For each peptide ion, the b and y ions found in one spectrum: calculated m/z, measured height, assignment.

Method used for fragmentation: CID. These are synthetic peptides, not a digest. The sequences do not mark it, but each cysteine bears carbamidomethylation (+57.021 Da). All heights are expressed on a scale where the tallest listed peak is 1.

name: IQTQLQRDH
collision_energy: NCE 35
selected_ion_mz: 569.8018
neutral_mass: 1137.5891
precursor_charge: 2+
mz;height;Ion
242.150;0.220;b2
271.104;0.060;y2
343.198;0.120;b3
398.707;0.040;y6^2
427.205;0.310;y3
434.754;0.070;b7^2
449.230;0.620;y7^2
471.256;0.110;b4
492.267;0.100;b8^2
513.260;0.300;y8^2
555.263;0.360;y4
584.340;0.040;b5
668.347;0.360;y5
712.399;0.110;b6
796.406;0.310;y6
868.500;0.160;b7
897.454;1.000;y7
983.527;0.500;b8
$$$$

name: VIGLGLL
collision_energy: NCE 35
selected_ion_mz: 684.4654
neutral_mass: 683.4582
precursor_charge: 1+
mz;height;Ion
213.160;0.010;b2
270.181;0.050;b3
302.207;0.010;y3
383.265;0.090;b4
415.292;0.050;y4
440.287;0.300;b5
472.313;0.220;y5
553.371;1.000;b6
585.397;0.030;y6
$$$$

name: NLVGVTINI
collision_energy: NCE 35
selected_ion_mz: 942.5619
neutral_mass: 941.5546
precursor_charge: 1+
mz;height;Ion
327.203;0.107;b3
359.229;0.054;y3
384.224;0.161;b4
460.277;0.250;y4
483.293;0.571;b5
559.345;0.107;y5
584.340;0.428;b6
616.366;0.518;y6
697.424;0.768;b7
715.435;0.554;y7
811.467;1.000;b8
828.519;0.107;y8
$$$$

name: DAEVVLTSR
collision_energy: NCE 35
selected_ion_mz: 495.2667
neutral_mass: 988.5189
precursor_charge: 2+
mz;height;Ion
175.119;0.030;y1
187.071;0.120;b2
262.151;0.250;y2
288.179;0.030;y5^2
316.114;0.340;b3
363.199;0.470;y3
402.235;0.100;y7^2
415.182;0.710;b4
476.283;0.740;y4
514.251;0.460;b5
575.351;1.000;y5
627.335;0.370;b6
674.420;0.430;y6
728.383;0.230;b7
803.462;0.160;y7
815.415;0.030;b8
$$$$